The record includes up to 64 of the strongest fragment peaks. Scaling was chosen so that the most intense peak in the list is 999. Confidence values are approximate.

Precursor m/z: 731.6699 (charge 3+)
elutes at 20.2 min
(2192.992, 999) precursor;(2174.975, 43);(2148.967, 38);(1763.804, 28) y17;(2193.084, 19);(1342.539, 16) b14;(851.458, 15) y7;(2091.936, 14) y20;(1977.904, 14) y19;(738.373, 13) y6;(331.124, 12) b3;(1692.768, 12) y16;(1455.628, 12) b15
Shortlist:
* TNDVAGDGTTTATVLAESIYR with a calcium ion in place of two protons (+37.947 Da); the site is not settled, 0.40

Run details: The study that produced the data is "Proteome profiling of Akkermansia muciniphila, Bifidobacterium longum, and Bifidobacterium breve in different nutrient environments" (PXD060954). Source organism: Akkermansia muciniphila ATCC BAA-835. The sample: strain: ATCC BAA-835; treatment: monoculture; medium: BHI base medium; material: cell pellet; time: 24 h. Proteins were subjected to digestion with trypsin. The experiment used timsTOF Pro as its mass spectrometer.